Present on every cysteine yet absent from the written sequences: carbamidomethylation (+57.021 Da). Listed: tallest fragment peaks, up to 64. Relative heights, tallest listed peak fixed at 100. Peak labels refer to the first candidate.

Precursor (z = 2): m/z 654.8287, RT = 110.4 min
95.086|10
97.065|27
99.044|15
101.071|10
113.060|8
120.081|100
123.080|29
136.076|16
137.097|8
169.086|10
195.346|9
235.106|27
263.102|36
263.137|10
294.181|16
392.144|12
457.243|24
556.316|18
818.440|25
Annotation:
mz,ion
294.181,y2 +FK
457.243,y3 +Y
556.316,y4 +V
818.440,y6 +YV
263.102,b2 +FD
392.144,b3 +E
235.106,a2
263.137,internal-VY
120.081,imm. F
136.076,imm. Y
Interpretation: FDEVYVVYFK
Estimated confidence: high, 99%
PTMs: none
Precursor error: -0.7 ppm
Protein match: Uncharacterized protein (CHLRE_12g538100v5, A8IVD4)
Position in protein: 264-273
Organism: Chlamydomonas reinhardtii
Observed mass: 1307.643 Da
Residues whose order the peaks leave open: F1-D2, Y5-V6, F9-K10

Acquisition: The material is from Chlamydomonas reinhardtii. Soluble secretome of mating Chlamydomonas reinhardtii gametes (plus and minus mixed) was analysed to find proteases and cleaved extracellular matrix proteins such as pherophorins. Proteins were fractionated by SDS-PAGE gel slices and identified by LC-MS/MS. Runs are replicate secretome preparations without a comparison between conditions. Soluble mating secretome separated by SDS-PAGE, gel slices in-gel digested with trypsin; nanoUPLC C18 reversed-phase, 3-35% acetonitrile gradient, Orbitrap Fusion DDA; Mascot search. Sample details: material: soluble secretome of mating gametes; extract: SDS-PAGE gel slice, tryptic digest. Peptides were produced with trypsin as the protease. Analysis was carried out on Orbitrap Fusion.